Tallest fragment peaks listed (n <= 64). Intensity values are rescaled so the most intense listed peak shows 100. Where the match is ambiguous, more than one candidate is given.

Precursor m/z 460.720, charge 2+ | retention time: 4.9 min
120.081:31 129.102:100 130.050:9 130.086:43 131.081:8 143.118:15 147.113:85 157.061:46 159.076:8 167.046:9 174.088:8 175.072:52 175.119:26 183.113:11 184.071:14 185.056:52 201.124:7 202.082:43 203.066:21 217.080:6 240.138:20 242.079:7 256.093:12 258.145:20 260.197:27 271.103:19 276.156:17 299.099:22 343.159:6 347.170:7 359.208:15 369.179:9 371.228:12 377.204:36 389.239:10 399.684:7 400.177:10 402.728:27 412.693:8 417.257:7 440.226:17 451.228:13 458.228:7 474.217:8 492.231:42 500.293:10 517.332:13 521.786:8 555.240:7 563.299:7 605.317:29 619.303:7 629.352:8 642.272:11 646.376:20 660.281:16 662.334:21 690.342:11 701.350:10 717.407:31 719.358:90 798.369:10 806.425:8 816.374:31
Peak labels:
| m/z | ion |
|---|---|
| 147.113 | y1+ +K |
| 276.156 | y2+ +E |
| 377.204 | y3+ +T |
| 492.231 | y4+ +D |
| 605.317 | y5+ +L |
| 662.334 | y6+ +G |
| 719.358 | y7+ +G |
| 202.082 | b2+ +SN |
| 129.102 | y1-H2O+ |
| 130.086 | y1-NH3+ |
| 258.145 | y2-H2O+ |
| 474.217 | y4-H2O+ |
| 701.350 | y7-H2O+ |
| 816.374 | y8-NH3+ |
| 184.071 | b2-H2O+ |
| 185.056 | b2-NH3+ |
| 242.079 | b3-NH3+ |
| 299.099 | b4-NH3+ |
| 174.088 | a2+ |
| 217.080 | internal-DT |
| 343.159 | internal-GGLD |
Peptide candidates:
- SNGGLDTEK 99%
Chemical formula: C36H61N11O17
Share of listed intensity explained: 52%
Cleavages seen: 7 of 8
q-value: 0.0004
Order not fixed by the main ion series: S1-N2
Looks chimeric with: DSAEKELK (2+, m/z 460.24): b2+ 203.066, y2+ 260.197, y3+ 389.239, y4+ 517.332, y5+ 646.376, b6+ 660.281

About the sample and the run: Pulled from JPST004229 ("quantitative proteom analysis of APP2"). Sample organism: Arabidopsis thaliana. The sample was digested using trypsin. Fragmentation was carried out by HCD, with Orbitrap Exploris 480 as the instrument.